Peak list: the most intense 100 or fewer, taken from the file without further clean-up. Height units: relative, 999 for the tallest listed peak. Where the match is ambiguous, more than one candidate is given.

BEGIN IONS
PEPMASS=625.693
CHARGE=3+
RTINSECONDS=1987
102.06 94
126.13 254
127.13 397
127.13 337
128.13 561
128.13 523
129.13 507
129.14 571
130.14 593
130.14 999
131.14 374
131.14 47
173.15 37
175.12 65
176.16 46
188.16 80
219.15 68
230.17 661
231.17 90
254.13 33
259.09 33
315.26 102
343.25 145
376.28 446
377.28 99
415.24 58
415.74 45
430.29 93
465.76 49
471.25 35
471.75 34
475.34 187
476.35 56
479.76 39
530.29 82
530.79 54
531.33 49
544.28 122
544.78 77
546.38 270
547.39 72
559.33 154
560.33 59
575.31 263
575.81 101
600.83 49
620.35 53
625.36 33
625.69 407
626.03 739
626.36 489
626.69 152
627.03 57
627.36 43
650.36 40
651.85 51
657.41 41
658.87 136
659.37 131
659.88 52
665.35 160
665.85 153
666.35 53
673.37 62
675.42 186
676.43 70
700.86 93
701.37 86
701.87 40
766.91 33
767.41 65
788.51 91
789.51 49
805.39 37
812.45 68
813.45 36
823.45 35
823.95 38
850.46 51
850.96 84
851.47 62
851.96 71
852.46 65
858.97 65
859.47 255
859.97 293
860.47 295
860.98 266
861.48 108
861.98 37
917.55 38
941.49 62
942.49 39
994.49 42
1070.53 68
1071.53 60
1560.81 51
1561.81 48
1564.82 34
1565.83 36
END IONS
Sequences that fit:
1. (tmt)-ISENREEIEAVK(tmt), 99%
Modified residues: a TMT 6/10/11-plex tag on the N-terminus and a TMT 6/10/11-plex tag on K12 | Formula: C75[13C]8H141N19[15N]2O27 | Share of listed intensity explained: 79% | Bonds covered: 11 of 11 | Species: Mus musculus | Order taken from the database: none
Annotated peaks:
ion	m/z
y1	376.28
y2	475.34
y3	546.38
y4	675.42
y5	788.51
y6	917.55
y9^2+	658.87
y11^2+	766.91
b1	343.25
b2	430.29
b3	559.33
b4	673.37
b5^2+	415.24
b6^2+	479.76
b7^2+	544.28
b8^2+	600.83
b9^2+	665.35
b10^2+	700.86
y4-H2O	657.41
y9-NH3^2+	650.36
b5-NH3	812.45
b6-NH3	941.49
b6-NH3^2+	471.25
b7-NH3	1070.53
a1	315.26
a3	531.33
parent^3+	625.69
internal-EE	259.09
imm E	102.06
whole tag	230.17
reporter	126.13
reporter	127.13
reporter	127.13
reporter	128.13
reporter	128.13
reporter	129.13
reporter	129.14
reporter	130.14
reporter	130.14
reporter	131.14
reporter	131.14
whole tag isotope	231.17
y1 isotope	377.28
b5^2+ isotope	415.74
b6-NH3^2+ isotope	471.75
y2 isotope	476.35
b7^2+ isotope	544.78
y3 isotope	547.39
b3 isotope	560.33
parent^3+ isotope	626.03
parent^3+ 2nd isotope	626.36
parent^3+ 3rd isotope	626.69
y9^2+ isotope	659.37
y9^2+ 2nd isotope	659.88
b9^2+ isotope	665.85
b9^2+ 2nd isotope	666.35
y4 isotope	676.43
b10^2+ isotope	701.37
b10^2+ 2nd isotope	701.87
y5 isotope	789.51
b5-NH3 isotope	813.45
b6-NH3 isotope	942.49
b7-NH3 isotope	1071.53

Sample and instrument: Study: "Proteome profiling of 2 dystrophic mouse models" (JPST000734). The biological material was derived from Mus musculus. Experimental condition: strain: C57BL/6 background; material: tibialis anterior muscle; health: mixed: healthy and Duchenne muscular dystrophy models; time: 16 weeks of age; multiplexed genotypes: wild type, mdx, mdx52 (3 mice each); fraction: IEF fraction 49. The peptides result from digestion with trypsin. Spectra from Q Exactive, fragmentation method HCD.